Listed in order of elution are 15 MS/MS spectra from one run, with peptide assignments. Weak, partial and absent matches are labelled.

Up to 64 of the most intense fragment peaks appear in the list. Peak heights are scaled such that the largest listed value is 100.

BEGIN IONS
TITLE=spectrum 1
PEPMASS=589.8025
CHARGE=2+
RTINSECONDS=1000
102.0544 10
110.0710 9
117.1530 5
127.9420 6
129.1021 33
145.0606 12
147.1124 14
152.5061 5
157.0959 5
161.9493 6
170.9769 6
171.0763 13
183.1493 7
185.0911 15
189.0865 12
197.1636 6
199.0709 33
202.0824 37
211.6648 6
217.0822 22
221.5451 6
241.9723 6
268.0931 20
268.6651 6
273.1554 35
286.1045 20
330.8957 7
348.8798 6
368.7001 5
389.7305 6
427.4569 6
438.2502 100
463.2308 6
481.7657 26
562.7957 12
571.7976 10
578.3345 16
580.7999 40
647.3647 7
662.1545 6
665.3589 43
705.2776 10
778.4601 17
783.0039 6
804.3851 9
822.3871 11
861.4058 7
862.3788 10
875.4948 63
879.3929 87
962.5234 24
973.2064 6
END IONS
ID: (+42.01)-SSSPLSSTRSK
Conf.: very high
Explained peaks: 147.1124 = y1; 578.3345 = y5; 665.3589 = y6; 389.7305 = y7 2+; 875.4948 = y8; 438.2502 = y8 2+; 962.5234 = y9; 481.7657 = y9 2+; 217.0822 = b2; 129.1021 = y1-H2O; 199.0709 = b2-H2O; 286.1045 = b3-H2O; 102.0544 = a1; 189.0865 = a2; 580.7999 = parent-H2O 2+; 157.0959 = int(SP-CO); 185.0911 = int(SP)

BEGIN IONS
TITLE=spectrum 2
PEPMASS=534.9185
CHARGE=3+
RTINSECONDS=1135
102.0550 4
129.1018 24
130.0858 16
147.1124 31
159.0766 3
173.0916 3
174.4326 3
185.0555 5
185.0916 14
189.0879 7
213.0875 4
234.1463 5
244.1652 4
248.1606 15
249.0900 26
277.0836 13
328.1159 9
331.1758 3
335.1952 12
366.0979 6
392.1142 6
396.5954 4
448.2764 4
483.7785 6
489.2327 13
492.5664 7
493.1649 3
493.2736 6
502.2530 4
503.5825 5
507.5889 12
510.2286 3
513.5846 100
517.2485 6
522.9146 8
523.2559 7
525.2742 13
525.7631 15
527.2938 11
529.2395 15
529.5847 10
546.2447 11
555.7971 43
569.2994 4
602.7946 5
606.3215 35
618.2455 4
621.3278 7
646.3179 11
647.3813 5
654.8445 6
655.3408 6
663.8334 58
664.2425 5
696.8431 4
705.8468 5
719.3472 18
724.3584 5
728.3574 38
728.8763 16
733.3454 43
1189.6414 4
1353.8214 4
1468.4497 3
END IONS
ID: M(+15.99)EDTGSYRAQISTK
Conf.: very high
Explained peaks: 147.1124 = y1; 248.1606 = y2; 335.1952 = y3; 448.2764 = y4; 647.3813 = y6; 483.7785 = y8 2+; 527.2938 = y9 2+; 555.7971 = y10 2+; 606.3215 = y11 2+; 663.8334 = y12 2+; 728.3574 = y13 2+; 277.0836 = b2; 392.1142 = b3; 493.1649 = b4; 129.1018 = y1-H2O; 130.0858 = y1-NH3; 719.3472 = y13-H2O 2+; 213.0875 = b2-CH4SO; 328.1159 = b3-CH4SO; 249.0900 = a2; 513.5846 = parent-CH4SO 3+; 529.2395 = parent-NH3 3+; 159.0766 = int(TG); 189.0879 = int(ST); 102.0550 = imm. E

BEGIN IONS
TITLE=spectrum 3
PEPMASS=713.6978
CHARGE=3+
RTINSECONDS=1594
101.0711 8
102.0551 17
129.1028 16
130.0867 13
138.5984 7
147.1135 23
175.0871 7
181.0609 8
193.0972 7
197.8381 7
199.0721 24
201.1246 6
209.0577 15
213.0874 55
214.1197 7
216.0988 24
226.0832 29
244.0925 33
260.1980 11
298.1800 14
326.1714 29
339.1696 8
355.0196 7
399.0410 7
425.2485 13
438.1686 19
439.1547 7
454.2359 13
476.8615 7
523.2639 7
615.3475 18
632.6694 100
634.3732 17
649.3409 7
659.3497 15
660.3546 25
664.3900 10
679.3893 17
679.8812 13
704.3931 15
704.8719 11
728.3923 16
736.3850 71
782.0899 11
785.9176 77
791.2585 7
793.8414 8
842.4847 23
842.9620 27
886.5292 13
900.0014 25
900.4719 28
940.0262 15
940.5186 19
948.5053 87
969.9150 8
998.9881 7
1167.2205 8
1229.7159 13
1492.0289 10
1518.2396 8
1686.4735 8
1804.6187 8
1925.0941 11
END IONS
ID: ENPDIVNQSQQAQAREALK
Conf.: high
Explained peaks: 147.1135 = y1; 260.1980 = y2; 736.3850 = y13 2+; 785.9176 = y14 2+; 948.5053 = y17 2+; 632.6694 = y17 3+; 244.0925 = b2; 129.1028 = y1-H2O; 130.0867 = y1-NH3; 226.0832 = b2-H2O; 438.1686 = b4-H2O; 102.0551 = a1; 216.0988 = a2; 326.1714 = int(PDI); 101.0711 = imm. Q

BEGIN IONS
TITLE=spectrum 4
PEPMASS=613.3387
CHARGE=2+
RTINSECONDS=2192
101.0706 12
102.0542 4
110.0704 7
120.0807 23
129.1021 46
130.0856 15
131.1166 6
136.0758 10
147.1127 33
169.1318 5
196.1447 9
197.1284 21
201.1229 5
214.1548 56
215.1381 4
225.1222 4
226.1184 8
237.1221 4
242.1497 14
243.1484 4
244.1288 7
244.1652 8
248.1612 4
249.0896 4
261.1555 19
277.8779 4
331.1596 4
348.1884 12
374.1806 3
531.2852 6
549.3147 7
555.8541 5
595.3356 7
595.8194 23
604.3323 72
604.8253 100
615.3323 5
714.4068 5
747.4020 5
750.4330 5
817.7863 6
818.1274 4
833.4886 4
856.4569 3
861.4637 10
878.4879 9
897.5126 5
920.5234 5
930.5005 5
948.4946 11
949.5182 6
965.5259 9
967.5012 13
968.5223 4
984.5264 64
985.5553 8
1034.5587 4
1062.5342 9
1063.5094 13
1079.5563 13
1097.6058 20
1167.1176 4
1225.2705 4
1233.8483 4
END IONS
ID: QLSFRVFSNK
Conf.: very high
Explained peaks: 147.1127 = y1; 261.1555 = y2; 348.1884 = y3; 750.4330 = y6; 984.5264 = y8; 1097.6058 = y9; 549.3147 = y9 2+; 242.1497 = b2; 878.4879 = b7; 965.5259 = b8; 1079.5563 = b9; 129.1021 = y1-H2O; 130.0856 = y1-NH3; 244.1288 = y2-NH3; 331.1596 = y3-NH3; 967.5012 = y8-NH3; 225.1222 = b2-NH3; 615.3323 = b5-NH3; 861.4637 = b7-NH3; 948.4946 = b8-NH3; 1062.5342 = b9-NH3; 531.2852 = b9-H2O 2+; 101.0706 = a1; 214.1548 = a2; 604.3323 = parent-H2O 2+; 604.8253 = parent-NH3 2+; 201.1229 = int(LS); 120.0807 = imm. F

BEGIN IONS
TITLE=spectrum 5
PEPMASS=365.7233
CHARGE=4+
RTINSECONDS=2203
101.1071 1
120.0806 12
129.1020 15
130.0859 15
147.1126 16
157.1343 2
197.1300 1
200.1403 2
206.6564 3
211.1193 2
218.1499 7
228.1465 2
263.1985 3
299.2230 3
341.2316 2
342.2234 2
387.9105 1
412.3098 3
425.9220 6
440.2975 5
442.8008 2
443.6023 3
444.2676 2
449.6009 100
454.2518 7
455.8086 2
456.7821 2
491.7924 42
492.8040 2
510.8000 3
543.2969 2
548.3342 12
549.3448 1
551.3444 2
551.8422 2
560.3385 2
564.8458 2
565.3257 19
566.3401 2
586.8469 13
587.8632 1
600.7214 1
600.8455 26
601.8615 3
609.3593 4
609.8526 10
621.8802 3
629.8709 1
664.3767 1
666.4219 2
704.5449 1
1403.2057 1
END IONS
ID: LARVISRLADFAK
Conf.: very high
Explained peaks: 147.1126 = y1; 218.1499 = y2; 664.3767 = y6; 454.2518 = y8 2+; 510.8000 = y9 2+; 560.3385 = y10 2+; 425.9220 = y11 3+; 449.6009 = y12 3+; 341.2316 = b3; 440.2975 = b4; 548.3342 = b10 2+; 129.1020 = y1-H2O; 130.0859 = y1-NH3; 200.1403 = y2-H2O; 629.8709 = y11-NH3 2+; 157.1343 = a2; 228.1465 = int(AR); 101.1071 = imm. K; 120.0806 = imm. F

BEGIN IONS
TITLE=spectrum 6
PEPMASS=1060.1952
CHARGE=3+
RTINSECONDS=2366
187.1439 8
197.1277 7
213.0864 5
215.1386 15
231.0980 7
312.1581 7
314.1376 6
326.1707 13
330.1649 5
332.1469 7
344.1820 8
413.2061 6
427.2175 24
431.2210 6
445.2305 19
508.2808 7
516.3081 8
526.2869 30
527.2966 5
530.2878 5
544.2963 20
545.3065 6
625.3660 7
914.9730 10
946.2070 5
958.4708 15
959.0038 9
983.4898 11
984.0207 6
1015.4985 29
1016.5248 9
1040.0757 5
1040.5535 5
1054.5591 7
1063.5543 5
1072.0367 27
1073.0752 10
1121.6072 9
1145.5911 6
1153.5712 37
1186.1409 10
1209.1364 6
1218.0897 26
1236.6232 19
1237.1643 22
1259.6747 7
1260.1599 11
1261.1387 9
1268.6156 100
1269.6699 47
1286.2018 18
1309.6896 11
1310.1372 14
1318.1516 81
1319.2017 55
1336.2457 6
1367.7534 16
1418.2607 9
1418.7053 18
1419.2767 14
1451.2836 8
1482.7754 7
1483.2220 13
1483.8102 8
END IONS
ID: LTETVVTEYLNSGNANEAVNGVREM(+15.99)RAPK
Conf.: high
Explained peaks: 530.2878 = y9 2+; 958.4708 = y18 2+; 1015.4985 = y19 2+; 1072.0367 = y20 2+; 1153.5712 = y21 2+; 1218.0897 = y22 2+; 1268.6156 = y23 2+; 1318.1516 = y24 2+; 215.1386 = b2; 344.1820 = b3; 445.2305 = b4; 544.2963 = b5; 1236.6232 = y23-CH4SO 2+; 197.1277 = b2-H2O; 326.1707 = b3-H2O; 427.2175 = b4-H2O; 526.2869 = b5-H2O; 187.1439 = a2; 213.0864 = int(TE-H2O); 231.0980 = int(TE); 312.1581 = int(ETV-H2O); 314.1376 = int(TET-H2O); 330.1649 = int(ETV); 332.1469 = int(TET)

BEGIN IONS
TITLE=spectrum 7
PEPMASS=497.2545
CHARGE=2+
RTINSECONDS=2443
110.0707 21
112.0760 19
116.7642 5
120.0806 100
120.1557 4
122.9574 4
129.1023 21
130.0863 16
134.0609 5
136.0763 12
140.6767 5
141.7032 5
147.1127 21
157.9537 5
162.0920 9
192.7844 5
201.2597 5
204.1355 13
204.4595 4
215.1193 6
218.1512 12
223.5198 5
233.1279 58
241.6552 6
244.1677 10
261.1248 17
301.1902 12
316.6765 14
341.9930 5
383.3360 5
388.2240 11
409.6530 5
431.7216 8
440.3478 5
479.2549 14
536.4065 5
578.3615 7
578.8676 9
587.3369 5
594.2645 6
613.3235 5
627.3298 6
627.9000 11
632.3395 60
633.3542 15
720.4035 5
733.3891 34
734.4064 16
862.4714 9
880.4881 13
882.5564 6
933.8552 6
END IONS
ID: (+42.01)-AFTPFSGPK
Conf.: very high
Explained peaks: 147.1127 = y1; 244.1677 = y2; 301.1902 = y3; 388.2240 = y4; 632.3395 = y6; 316.6765 = y6 2+; 733.3891 = y7; 261.1248 = b2; 129.1023 = y1-H2O; 130.0863 = y1-NH3; 431.7216 = y8-H2O 2+; 233.1279 = a2; 120.0806 = imm. F

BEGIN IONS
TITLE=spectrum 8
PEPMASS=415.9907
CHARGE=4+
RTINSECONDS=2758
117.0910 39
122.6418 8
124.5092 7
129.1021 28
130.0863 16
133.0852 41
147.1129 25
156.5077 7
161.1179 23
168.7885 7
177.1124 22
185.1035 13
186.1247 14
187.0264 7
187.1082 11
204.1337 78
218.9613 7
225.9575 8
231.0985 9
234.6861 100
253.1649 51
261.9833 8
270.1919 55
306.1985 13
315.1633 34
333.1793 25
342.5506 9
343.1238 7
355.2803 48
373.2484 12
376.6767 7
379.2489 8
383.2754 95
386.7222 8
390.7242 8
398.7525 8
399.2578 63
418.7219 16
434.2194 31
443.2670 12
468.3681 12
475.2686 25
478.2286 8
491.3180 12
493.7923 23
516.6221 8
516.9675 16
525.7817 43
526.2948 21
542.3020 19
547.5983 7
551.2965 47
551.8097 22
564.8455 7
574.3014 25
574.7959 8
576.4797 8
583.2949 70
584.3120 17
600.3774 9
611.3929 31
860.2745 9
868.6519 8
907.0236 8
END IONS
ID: LRLIDTLRM(+15.99)VTEGK
Conf.: very high
Explained peaks: 147.1129 = y1; 204.1337 = y2; 333.1793 = y3; 434.2194 = y4; 418.7219 = y7 2+; 475.2686 = y8 2+; 525.7817 = y9 2+; 583.2949 = y10 2+; 516.6221 = y13 3+; 270.1919 = b2; 383.2754 = b3; 611.3929 = b5; 306.1985 = b5 2+; 491.3180 = b8 2+; 129.1021 = y1-H2O; 130.0863 = y1-NH3; 186.1247 = y2-H2O; 187.1082 = y2-NH3; 315.1633 = y3-H2O; 386.7222 = y7-CH4SO 2+; 551.2965 = y10-CH4SO 2+; 574.3014 = y10-H2O 2+; 574.7959 = y10-NH3 2+; 253.1649 = b2-NH3; 355.2803 = a3; 231.0985 = int(TE)

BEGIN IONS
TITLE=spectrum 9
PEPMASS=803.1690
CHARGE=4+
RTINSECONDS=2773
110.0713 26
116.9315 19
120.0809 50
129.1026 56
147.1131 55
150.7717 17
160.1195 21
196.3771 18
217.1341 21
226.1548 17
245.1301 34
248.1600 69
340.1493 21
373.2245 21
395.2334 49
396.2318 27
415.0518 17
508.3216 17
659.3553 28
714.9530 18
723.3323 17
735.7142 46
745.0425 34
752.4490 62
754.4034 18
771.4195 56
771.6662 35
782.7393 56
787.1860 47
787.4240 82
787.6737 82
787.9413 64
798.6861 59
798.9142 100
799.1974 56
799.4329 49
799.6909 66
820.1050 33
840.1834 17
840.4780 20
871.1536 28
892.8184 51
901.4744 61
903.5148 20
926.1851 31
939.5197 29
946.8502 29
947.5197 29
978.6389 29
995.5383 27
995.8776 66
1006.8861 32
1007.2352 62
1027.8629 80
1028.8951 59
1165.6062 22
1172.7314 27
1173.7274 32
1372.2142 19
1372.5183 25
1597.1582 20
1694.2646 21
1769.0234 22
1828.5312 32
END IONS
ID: KPFYLYTGRGPSSEAM(+15.99)HVGHLIPFIFTK
Conf.: high
Explained peaks: 147.1131 = y1; 248.1600 = y2; 395.2334 = y3; 508.3216 = y4; 752.4490 = y6; 1027.8629 = y27 3+; 226.1548 = b2; 373.2245 = b3; 901.4744 = b24 3+; 129.1026 = y1-H2O; 1165.6062 = b10-H2O; 798.9142 = parent-NH3 4+; 110.0713 = imm. H; 120.0809 = imm. F

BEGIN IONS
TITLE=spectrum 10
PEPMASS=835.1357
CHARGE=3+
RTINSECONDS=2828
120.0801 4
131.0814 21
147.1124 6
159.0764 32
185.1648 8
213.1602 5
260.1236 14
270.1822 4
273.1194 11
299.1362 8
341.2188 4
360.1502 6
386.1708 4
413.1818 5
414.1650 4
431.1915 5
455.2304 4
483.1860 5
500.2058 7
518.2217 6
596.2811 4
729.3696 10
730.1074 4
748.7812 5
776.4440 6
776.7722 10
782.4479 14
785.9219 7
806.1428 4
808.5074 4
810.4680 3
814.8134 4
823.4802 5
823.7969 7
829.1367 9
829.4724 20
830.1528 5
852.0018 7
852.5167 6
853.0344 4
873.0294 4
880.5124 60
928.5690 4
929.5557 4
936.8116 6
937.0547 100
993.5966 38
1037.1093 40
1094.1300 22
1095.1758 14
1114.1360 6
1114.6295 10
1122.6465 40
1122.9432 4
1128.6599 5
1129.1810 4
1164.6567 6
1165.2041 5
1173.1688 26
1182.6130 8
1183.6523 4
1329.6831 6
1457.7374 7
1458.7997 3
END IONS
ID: SATGNSILGSLVFTSRLRAQPVTK
Conf.: high
Explained peaks: 147.1124 = y1; 852.0018 = y15 2+; 880.5124 = y16 2+; 937.0547 = y17 2+; 993.5966 = y18 2+; 1037.1093 = y19 2+; 1094.1300 = y20 2+; 1122.6465 = y21 2+; 1173.1688 = y22 2+; 159.0764 = b2; 260.1236 = b3; 431.1915 = b5; 518.2217 = b6; 782.4479 = y7-NH3; 1114.1360 = y21-NH3 2+; 1164.6567 = y22-NH3 2+; 299.1362 = b4-H2O; 413.1818 = b5-H2O; 414.1650 = b5-NH3; 500.2058 = b6-H2O; 131.0814 = a2; 829.1367 = parent-H2O 3+; 185.1648 = int(LV-CO); 213.1602 = int(LV); 273.1194 = int(TGN); 360.1502 = int(TGNS); 120.0801 = imm. F; 829.4724 = parent-H2O 3+ isotope; 1114.6295 = y21-NH3 2+ isotope

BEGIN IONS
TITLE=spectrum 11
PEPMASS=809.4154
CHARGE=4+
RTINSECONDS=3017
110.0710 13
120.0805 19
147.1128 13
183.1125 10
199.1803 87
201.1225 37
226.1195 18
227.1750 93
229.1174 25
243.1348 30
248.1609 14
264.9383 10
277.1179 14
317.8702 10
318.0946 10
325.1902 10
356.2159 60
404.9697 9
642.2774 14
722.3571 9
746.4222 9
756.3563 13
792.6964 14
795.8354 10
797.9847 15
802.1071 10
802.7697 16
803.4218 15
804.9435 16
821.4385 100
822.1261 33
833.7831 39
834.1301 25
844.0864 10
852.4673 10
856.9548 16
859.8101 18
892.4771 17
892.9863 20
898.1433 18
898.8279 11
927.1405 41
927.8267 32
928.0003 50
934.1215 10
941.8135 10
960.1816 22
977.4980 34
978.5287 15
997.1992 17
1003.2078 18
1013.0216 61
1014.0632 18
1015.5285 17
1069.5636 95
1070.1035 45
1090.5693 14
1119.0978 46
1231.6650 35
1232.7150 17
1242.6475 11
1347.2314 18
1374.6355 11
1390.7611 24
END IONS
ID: LLEVSDDPQVLAVAAHDVGEYVRHYPRGK via the M+1 peak
Conf.: moderate
Other contenders: LLEVSDDPQ(+0.98)VLAVAAHDVGEYVRHYPRGK (very low)
Deamidation and a 13C precursor both add about 1 Da.
Explained peaks for the first candidate: 147.1128 = y1; 977.4980 = y17 2+; 1013.0216 = y18 2+; 1069.5636 = y19 2+; 1119.0978 = y20 2+; 821.4385 = y22 3+; 927.1405 = y25 3+; 227.1750 = b2; 356.2159 = b3; 199.1803 = a2; 201.1225 = int(EV-CO); 226.1195 = int(PQ); 229.1174 = int(EV); 243.1348 = int(LE); 318.0946 = int(SDD); 110.0710 = imm. H

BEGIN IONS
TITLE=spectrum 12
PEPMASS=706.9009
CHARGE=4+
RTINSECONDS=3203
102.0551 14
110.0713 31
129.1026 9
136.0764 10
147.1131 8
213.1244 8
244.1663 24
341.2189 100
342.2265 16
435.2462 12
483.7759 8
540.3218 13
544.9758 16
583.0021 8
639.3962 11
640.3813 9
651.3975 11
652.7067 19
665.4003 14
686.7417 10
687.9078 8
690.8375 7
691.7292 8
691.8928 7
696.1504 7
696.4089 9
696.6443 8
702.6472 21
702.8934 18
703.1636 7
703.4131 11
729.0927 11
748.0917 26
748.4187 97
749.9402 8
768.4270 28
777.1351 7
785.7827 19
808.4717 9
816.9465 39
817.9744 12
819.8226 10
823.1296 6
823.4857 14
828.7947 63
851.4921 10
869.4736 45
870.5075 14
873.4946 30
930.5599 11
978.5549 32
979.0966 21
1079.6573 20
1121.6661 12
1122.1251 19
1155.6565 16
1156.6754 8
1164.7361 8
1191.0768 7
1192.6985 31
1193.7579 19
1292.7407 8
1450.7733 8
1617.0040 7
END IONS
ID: (+42.01)-LREVVETPLLHPERFVNLGIEPPK
Conf.: very high
Explained peaks: 147.1131 = y1; 244.1663 = y2; 341.2189 = y3; 748.4187 = y13 2+; 816.9465 = y14 2+; 544.9758 = y14 3+; 873.4946 = y15 2+; 978.5549 = y17 2+; 652.7067 = y17 3+; 540.3218 = b4; 768.4270 = b6; 869.4736 = b7; 435.2462 = b7 2+; 483.7759 = b8 2+; 1192.6985 = b10; 748.0917 = b19 3+; 785.7827 = b20 3+; 828.7947 = b21 3+; 129.1026 = y1-H2O; 702.6472 = parent-NH3 4+; 102.0551 = imm. E; 110.0713 = imm. H; 702.8934 = parent-NH3 4+ isotope

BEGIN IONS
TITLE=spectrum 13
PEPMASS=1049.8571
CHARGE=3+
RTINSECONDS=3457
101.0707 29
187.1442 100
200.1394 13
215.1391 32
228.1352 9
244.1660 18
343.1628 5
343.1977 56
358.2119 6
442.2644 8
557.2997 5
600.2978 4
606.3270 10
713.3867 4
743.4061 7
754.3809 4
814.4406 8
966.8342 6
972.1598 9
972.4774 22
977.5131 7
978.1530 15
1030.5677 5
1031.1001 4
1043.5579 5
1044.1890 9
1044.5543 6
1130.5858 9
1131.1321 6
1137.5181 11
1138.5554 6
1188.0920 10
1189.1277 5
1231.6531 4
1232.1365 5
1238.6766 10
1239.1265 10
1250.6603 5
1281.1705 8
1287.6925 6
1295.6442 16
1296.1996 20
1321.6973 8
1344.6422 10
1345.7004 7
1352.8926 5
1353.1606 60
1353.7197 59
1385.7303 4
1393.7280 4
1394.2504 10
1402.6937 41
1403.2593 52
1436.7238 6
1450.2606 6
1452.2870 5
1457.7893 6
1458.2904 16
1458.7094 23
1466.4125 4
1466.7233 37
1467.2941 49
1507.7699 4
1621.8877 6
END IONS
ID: TIQVDNTDAEGRLILADALC(+57.02)YAHTFNPK via the M+1 peak
Conf.: high
Explained peaks: 244.1660 = y2; 358.2119 = y3; 606.3270 = y5; 1137.5181 = y9; 1130.5858 = y20 2+; 1188.0920 = y21 2+; 1295.6442 = y23 2+; 1353.1606 = y24 2+; 1402.6937 = y25 2+; 1466.7233 = y26 2+; 978.1530 = y26 3+; 215.1391 = b2; 343.1977 = b3; 442.2644 = b4; 557.2997 = b5; 1344.6422 = y24-NH3 2+; 754.3809 = b7-H2O; 187.1442 = a2; 200.1394 = int(QV-CO); 228.1352 = int(QV); 343.1628 = int(QVD); 101.0707 = imm. Q

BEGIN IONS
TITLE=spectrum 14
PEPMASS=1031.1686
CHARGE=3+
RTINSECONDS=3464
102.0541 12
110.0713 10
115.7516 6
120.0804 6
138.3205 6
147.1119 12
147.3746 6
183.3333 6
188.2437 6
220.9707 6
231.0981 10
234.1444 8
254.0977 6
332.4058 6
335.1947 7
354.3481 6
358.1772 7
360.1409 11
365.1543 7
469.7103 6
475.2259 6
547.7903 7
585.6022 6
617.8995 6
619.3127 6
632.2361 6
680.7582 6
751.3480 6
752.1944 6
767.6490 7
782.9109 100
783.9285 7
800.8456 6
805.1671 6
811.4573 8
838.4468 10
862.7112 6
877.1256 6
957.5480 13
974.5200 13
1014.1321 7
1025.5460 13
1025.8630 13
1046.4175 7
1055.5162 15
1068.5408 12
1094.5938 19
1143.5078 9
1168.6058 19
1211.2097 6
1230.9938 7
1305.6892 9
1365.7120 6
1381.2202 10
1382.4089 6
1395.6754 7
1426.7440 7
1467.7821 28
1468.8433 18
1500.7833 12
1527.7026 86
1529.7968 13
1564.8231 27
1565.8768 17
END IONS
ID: GDSSIRYFEITEEPPYIHFLNTFTSK
Conf.: low
Explained peaks: 147.1119 = y1; 234.1444 = y2; 335.1947 = y3; 547.7903 = y9 2+; 1467.7821 = y12; 1564.8231 = y13; 782.9109 = y13 2+; 1527.7026 = b13; 358.1772 = int(PPY); 360.1409 = int(TEE); 102.0541 = imm. E; 110.0713 = imm. H; 120.0804 = imm. F

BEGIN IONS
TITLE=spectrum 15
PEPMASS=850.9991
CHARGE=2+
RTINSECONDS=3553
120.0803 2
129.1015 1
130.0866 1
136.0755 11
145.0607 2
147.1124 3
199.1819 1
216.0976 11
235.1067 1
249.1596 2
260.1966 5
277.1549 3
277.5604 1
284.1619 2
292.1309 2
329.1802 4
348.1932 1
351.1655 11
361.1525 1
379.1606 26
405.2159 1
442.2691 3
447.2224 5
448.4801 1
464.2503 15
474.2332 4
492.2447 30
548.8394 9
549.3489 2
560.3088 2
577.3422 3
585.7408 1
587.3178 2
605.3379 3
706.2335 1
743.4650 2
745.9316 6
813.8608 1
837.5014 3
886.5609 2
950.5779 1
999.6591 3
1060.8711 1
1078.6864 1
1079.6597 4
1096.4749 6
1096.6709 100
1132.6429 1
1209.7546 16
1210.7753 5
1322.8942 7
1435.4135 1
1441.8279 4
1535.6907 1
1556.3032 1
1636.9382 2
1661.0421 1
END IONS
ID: SGAYLIPLLERLDLK
Conf.: very high
Explained peaks: 147.1124 = y1; 260.1966 = y2; 1096.6709 = y9; 548.8394 = y9 2+; 1209.7546 = y10; 145.0607 = b2; 216.0976 = b3; 379.1606 = b4; 492.2447 = b5; 129.1015 = y1-H2O; 130.0866 = y1-NH3; 361.1525 = b4-H2O; 474.2332 = b5-H2O; 587.3178 = b6-H2O; 351.1655 = a4; 464.2503 = a5; 235.1067 = int(AY); 249.1596 = int(YL-CO); 277.1549 = int(YL); 292.1309 = int(GAY); 348.1932 = int(AYL); 405.2159 = int(GAYL); 136.0755 = imm. Y

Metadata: The specimen is from Homo sapiens. Enzymatic digestion was performed using trypsin. Fragmentation method: HCD.